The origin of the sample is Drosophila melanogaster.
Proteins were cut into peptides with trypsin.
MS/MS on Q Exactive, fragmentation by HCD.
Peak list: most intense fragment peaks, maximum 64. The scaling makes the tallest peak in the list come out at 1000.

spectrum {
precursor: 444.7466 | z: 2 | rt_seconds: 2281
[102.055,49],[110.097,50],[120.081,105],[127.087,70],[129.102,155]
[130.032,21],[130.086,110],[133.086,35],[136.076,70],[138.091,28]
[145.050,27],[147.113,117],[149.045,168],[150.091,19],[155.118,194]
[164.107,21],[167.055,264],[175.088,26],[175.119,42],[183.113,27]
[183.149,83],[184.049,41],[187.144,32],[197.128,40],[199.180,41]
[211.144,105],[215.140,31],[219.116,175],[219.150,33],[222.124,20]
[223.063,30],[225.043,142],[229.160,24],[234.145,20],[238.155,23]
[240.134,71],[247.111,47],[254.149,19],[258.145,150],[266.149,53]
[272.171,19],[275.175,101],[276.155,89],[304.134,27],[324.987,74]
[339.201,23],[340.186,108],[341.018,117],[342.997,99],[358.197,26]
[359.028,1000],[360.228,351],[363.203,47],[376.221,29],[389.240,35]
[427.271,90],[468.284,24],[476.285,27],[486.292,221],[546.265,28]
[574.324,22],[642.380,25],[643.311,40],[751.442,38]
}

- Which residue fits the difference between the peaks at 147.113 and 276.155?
  The gap comes to 129.042. The residue that fits is glutamate (E), residue mass 129.043.

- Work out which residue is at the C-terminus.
  Lysine, K.

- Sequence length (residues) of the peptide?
  Its length is 8 residues.

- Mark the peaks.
  147.11: y1; 276.16: y2; 389.24: y3; 486.29: y4; 642.38: y6; 247.11: b2; 304.13: b3; 129.10: y1-H2O; 130.09: y1-NH3; 258.15: y2-H2O; 468.28: y4-H2O; 183.11: b2-CH4SO; 240.13: b3-CH4SO; 339.20: b4-CH4SO; 219.12: a2; 102.06: Imm-E

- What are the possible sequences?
  - M[Oxidation]VGVPLEK (almost certain)

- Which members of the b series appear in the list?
  b2 and b3.

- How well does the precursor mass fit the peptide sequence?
  From the calculated m/z, 444.7466, an error of 0.0 ppm follows.